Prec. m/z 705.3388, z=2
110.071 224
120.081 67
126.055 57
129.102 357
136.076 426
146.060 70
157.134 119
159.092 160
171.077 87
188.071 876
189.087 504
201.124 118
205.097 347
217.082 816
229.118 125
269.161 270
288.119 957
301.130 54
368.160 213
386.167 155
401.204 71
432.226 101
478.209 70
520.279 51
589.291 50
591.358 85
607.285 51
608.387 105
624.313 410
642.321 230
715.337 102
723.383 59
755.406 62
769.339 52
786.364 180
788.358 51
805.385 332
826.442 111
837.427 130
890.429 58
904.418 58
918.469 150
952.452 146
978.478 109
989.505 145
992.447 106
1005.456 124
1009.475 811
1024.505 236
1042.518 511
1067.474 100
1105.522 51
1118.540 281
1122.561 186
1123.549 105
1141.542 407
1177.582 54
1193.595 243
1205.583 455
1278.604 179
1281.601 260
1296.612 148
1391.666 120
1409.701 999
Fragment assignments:
- y1+ +W, 205.097
- y2+ +Y, 368.160
- y4+ +KQ, 624.313
- y5+ +V, 723.383
- y6+ +N, 837.427
- y7+ +D, 952.452
- y8+ +G, 1009.475
- y9+ +L, 1122.561
- y10+ +A, 1193.595
- b2+ +SE, 217.082
- b3+ +A, 288.119
- b4+ +L, 401.204
- b8+, 786.364
- b10+ +KQ, 1042.518
- b11+ +Y, 1205.583
- y3-H2O+, 478.209
- y4-NH3+, 607.285
- y8-NH3+, 992.447
- y9-NH3+, 1105.522
- b8-NH3+, 769.339
- b10-H2O+, 1024.505
- a2+, 189.087
- a11+, 1177.582
- GDNV internal, 386.167
- imm Y, 136.076
- imm W, 159.092
First choice: SEALGDNVKQYW
Posterior probability: 0.99
PTMs: none
Theoretical neutral mass: 1408.6623 Da
Precursor mass error: +0.5 ppm
Intensity explained: 52%
Bond coverage: 9 of 11
Measured neutral mass: 1408.663 Da
Order not fixed by the main ion series: S1-E2, K9-Q10
Likely co-fragmented peptide: KYLDEDTIYHL [z=2] - y2+ 269.161, y3+ 432.226, b4+ 520.279, y7+ 890.429, b8+ 978.478, y8+ 1005.456, y9+ 1118.540, b9+ 1141.542, b10+ 1278.604, y10+ 1281.601

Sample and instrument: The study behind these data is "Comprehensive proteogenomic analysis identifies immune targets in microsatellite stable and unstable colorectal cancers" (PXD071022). Biological source: Homo sapiens. Sample conditions: material: primary tumor tissue (sigmoid colon); clinical group: colon adenocarcinoma; extract: HLA class I peptides (W6/32 immunoprecipitation). Measurement was carried out with no protease digestion. The instrument in this experiment was Orbitrap Ascend.